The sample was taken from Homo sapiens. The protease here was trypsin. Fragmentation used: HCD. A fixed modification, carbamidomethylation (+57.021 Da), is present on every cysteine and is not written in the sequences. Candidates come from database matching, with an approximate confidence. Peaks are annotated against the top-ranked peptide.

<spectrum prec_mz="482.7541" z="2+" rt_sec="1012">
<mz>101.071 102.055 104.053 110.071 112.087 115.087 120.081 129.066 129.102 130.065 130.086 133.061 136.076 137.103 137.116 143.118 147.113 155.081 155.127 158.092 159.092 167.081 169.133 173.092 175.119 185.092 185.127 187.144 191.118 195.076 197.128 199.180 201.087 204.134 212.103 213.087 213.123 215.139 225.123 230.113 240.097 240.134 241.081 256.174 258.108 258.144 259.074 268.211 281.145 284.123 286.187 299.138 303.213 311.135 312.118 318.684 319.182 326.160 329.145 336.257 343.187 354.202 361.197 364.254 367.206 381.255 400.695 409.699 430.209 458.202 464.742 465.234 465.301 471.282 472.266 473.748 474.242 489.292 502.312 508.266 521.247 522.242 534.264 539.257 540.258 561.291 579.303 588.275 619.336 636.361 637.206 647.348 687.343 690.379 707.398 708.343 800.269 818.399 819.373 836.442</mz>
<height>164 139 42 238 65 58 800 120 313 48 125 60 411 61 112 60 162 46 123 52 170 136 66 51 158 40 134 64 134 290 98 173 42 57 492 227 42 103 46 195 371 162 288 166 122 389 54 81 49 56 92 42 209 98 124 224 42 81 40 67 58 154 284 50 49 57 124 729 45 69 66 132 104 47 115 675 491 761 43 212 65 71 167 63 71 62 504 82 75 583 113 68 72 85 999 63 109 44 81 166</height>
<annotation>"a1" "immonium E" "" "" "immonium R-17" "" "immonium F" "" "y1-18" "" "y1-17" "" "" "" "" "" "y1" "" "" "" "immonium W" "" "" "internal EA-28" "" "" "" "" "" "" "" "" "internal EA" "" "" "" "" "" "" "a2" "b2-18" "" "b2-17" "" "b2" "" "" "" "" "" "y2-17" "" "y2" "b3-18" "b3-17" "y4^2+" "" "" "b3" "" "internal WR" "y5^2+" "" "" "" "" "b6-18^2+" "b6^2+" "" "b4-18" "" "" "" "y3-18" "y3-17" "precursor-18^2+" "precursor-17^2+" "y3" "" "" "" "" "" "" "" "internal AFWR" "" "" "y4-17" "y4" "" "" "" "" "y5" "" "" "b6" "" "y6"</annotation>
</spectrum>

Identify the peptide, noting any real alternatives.
QEAFWRK
Conf.: 99%

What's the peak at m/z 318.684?
The peak at m/z 318.684 is assigned to y4^2+, which represents the last 4 residues (FWRK), charge 2+.

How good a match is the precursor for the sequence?
With a calculated m/z of 482.7536, the error comes to +1.0 ppm.

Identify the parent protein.
Arginine/serine-rich protein PNISR (PNISR, Q8TF01), residues 423 to 429.

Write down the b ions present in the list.
b2, b3 and b6.